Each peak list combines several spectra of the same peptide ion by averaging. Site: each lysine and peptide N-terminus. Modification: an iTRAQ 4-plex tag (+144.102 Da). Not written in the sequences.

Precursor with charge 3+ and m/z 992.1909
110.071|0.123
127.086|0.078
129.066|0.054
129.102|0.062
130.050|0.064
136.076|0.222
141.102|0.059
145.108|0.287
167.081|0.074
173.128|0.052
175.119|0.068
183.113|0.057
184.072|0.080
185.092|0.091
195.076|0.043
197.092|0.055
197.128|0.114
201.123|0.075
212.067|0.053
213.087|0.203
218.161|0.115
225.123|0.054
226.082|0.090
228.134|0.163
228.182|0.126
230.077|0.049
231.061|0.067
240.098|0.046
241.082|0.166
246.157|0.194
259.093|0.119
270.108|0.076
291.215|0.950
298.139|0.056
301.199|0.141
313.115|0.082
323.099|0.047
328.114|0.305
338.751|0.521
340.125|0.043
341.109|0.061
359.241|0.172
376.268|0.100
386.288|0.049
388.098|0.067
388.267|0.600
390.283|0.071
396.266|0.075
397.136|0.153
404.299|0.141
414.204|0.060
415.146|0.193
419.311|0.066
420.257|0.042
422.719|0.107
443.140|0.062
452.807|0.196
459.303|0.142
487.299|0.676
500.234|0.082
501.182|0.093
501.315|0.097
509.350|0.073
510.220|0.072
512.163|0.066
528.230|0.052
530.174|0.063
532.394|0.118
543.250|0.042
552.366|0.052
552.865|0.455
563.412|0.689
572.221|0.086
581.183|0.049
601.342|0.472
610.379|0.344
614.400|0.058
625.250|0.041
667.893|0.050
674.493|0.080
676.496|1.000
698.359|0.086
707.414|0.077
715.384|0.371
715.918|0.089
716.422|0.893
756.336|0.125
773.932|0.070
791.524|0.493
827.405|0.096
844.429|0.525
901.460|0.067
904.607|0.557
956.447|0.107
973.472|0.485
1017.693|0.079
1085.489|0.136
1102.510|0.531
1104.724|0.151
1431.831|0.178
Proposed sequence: TLQNNEEEINVDPDDSILDLKK, 0.99
Modified residues: only the fixed ones
Monoisotopic mass: 2973.5508 Da
Bond coverage: 19 of 21
Fragment annotation: intact tag = 145.108, internal SI-CO = 173.128, internal SI-H2O = 183.113, internal DP-CO = 185.092, internal SI = 201.123, internal DP = 213.087, a1 = 218.161, internal IN = 228.134, internal DD = 231.061, internal EE-H2O = 241.082, b1 = 246.157, internal EE = 259.093, y1 = 291.215, internal DPD = 328.114, y3++ = 338.751, b2 = 359.241, internal LK = 386.288, y4++ = 396.266, internal PDDS = 415.146, internal DPDD = 443.140, y5++ = 452.807, a3 = 459.303, b3 = 487.299, internal DLK = 501.315, y6++ = 509.350, internal PDDSI = 528.230, y7++ = 552.865, y2 = 563.412, b4 = 601.342, y8++ = 610.379, internal LDLK = 614.400, y9++ = 667.893, y3 = 676.496, b5-NH3 = 698.359, y10-H2O++ = 707.414, b5 = 715.384, y10++ = 716.422, y11++ = 773.932, y4 = 791.524, b6-NH3 = 827.405, b6 = 844.429, y5 = 904.607, b7-NH3 = 956.447, b7 = 973.472, y6 = 1017.693, b8-NH3 = 1085.489, b8 = 1102.510, y7 = 1104.724, y10 = 1431.831

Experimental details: Source organism: Plasmodium falciparum. The fragmentation method was HCD.